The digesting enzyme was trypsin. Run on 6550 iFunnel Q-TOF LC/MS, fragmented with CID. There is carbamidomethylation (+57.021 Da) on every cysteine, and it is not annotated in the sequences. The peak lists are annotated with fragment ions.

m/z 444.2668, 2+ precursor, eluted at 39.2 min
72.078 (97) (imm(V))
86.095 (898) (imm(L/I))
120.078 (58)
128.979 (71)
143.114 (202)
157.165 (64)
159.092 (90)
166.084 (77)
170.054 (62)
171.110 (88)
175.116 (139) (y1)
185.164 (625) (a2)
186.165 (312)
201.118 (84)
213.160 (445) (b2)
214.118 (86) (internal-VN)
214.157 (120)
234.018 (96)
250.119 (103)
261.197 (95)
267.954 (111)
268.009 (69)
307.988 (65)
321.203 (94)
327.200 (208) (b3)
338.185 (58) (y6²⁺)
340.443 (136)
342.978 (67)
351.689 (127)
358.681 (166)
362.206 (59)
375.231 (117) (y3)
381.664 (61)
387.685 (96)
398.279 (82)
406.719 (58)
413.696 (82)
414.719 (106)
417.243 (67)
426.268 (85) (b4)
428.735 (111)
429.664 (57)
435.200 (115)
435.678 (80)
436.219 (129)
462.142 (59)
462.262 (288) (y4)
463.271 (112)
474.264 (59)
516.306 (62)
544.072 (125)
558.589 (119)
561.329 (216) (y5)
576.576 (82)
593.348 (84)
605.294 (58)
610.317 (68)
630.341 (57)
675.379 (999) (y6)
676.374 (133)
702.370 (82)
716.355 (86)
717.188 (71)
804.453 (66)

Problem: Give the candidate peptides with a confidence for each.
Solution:
1) IVNVSSLR (98%)

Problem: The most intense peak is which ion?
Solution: m/z 675.379 is labelled y6, which refers to the last 6 residues (NVSSLR), charge 1+.

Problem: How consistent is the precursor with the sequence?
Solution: The theoretical value, m/z 444.2691, yields a relative error of -5.1 ppm.